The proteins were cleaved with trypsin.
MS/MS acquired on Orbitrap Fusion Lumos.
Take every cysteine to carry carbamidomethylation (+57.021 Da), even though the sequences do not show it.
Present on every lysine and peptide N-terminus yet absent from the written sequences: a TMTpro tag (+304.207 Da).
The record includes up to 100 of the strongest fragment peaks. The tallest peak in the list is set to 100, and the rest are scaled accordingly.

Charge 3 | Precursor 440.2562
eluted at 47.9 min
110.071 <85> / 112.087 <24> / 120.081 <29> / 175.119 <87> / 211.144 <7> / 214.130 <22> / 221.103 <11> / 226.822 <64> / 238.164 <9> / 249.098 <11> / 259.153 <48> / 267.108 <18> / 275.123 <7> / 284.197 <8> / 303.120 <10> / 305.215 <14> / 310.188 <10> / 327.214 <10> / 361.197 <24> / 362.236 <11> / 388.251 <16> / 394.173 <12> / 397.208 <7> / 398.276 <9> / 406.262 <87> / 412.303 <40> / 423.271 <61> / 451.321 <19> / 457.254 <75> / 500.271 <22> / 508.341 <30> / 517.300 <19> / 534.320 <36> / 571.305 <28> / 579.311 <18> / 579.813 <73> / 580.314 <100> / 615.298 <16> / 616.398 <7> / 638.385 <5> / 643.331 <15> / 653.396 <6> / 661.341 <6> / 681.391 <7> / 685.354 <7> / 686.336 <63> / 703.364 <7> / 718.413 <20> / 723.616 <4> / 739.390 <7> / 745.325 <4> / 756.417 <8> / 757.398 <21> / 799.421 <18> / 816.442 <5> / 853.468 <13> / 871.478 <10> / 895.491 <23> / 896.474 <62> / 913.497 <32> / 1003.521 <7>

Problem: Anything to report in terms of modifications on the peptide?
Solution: None.

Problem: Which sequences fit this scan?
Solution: TPIADRWR (0.99)

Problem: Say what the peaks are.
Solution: 175.119 y1; 361.197 y2; 517.300 y3; 259.153 y3(2+); 703.364 y5; 816.442 y6; 913.497 y7; 457.254 y7(2+); 406.262 b1; 616.398 b3; 500.271 y3-NH3; 615.298 y4-NH3; 685.354 y5-H2O; 686.336 y5-NH3; 799.421 y6-NH3; 895.491 y7-H2O; 896.474 y7-NH3; 397.208 internal PIAD; 739.390 internal PIADRW; 112.087 immonium R-NH3; 305.215 tag ion

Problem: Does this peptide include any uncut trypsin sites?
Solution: The missed-cleavage count is 1, with no cut after R6.

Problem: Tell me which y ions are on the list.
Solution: y1, y2, y3, y5, y6 and y7.